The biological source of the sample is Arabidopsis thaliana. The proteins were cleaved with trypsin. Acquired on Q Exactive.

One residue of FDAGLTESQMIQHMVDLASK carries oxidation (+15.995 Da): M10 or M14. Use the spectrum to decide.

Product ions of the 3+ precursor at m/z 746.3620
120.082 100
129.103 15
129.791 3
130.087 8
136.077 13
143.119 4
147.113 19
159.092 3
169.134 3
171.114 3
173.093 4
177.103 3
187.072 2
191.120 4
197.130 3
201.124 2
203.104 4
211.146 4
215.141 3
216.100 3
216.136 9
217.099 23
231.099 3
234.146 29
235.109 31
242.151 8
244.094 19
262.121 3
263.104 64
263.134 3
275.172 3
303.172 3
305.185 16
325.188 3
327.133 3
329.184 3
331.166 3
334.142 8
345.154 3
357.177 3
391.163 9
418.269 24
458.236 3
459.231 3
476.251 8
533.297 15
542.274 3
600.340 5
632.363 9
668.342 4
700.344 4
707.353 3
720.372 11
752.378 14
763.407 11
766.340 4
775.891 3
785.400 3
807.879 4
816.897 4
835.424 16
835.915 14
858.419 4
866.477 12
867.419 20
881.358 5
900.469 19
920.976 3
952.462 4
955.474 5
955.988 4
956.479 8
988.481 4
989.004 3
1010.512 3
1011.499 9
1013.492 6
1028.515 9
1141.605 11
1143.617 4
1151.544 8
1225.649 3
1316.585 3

The site that agrees with y7 at 763.407, y8 at 900.469 and y10 at 1141.605 is M10 and not M14. Modification site M10, peptide FDAGLTESQM[Oxidation]IQHMVDLASK.

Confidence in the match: 99%
Matched peaks: 147.113 = y1, 234.146 = y2, 305.185 = y3, 418.269 = y4, 533.297 = y5, 632.363 = y6, 763.407 = y7, 900.469 = y8, 1028.515 = y9, 1141.605 = y10, 752.378 = y13++, 816.897 = y14++, 867.419 = y15++, 952.462 = y17++, 263.104 = b2, 334.142 = b3, 391.163 = b4, 129.103 = y1-H2O, 130.087 = y1-NH3, 216.136 = y2-H2O, 201.124 = y4-NH3++, 1010.512 = y9-H2O, 1011.499 = y9-NH3, 700.344 = y12-NH3++, 720.372 = y13-CH4SO++, 807.879 = y14-H2O++, 835.424 = y15-CH4SO++, 858.419 = y15-H2O++, 235.109 = a2, 143.119 = internal GL-CO, 171.114 = internal GL, 187.072 = internal DA, 197.130 = internal LT-H2O, 203.104 = internal TE-CO, 215.141 = internal LT, 216.100 = internal SQ, 231.099 = internal TE, 242.151 = internal IQ, 244.094 = internal DAG, 357.177 = internal DAGL, 459.231 = internal MVDL, 120.082 = immonium F